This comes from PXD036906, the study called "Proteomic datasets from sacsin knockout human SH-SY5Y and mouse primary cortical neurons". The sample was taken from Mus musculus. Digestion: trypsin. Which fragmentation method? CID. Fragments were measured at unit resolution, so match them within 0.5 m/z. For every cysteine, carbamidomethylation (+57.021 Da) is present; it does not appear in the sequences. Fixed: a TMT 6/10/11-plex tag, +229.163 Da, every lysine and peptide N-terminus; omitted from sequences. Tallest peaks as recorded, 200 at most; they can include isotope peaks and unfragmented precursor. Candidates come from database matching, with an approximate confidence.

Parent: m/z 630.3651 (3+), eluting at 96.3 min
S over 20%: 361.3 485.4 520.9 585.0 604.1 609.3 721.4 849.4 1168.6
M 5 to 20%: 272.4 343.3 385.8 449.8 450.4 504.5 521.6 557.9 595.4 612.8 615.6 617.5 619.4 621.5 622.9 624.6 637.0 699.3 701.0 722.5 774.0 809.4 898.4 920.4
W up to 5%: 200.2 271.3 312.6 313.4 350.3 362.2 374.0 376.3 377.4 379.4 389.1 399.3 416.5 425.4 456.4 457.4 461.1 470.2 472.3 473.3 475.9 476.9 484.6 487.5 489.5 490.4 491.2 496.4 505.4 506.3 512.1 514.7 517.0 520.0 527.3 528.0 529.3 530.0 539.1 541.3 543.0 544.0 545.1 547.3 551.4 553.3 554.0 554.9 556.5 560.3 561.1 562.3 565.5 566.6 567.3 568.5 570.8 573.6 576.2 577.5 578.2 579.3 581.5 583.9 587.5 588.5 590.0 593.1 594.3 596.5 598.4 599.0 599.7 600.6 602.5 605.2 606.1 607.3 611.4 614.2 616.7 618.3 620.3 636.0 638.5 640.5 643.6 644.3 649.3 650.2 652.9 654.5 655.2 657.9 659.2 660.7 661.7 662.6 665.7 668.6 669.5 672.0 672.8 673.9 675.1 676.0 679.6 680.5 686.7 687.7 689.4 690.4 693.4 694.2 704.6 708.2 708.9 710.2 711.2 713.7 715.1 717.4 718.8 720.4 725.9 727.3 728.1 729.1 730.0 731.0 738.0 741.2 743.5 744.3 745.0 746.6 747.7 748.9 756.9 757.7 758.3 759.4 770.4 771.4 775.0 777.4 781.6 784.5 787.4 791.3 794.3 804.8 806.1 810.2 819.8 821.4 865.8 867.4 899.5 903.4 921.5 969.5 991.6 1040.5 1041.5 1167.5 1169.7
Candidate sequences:
* LADVAAQAAQPPALAPR | 0.99
Monoisotopic mass: 1888.0733 Da
Intensity explained: 56%
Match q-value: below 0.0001
Observed mass: 1888.073 Da
Peaks accounted for: 272.4 is y2; 343.3 is b1 or y3; 361.3 is y7 2+; 385.8 is b6 2+; 425.4 is y8 2+; 449.8 is b7 2+; 456.4 is y4; 457.4 is y4 13C; 485.4 is b8 2+; 496.4 is y10 2+; 520.9 is b9 2+; 529.3 is b3; 560.3 is y11 2+; 585.0 is b10 2+; 699.3 is b5; 721.4 is y7; 722.5 is y7 13C; 770.4 is b6; 771.4 is b6 13C; 774.0 is y16 2+ or b14 2+; 809.4 is b15 2+; 849.4 is y8; 898.4 is b7; 899.5 is b7 13C; 920.4 is y9; 921.5 is y9 13C; 969.5 is b8; 991.6 is y10; 1040.5 is b9; 1041.5 is b9 13C; 1168.6 is b10; 1169.7 is b10 13C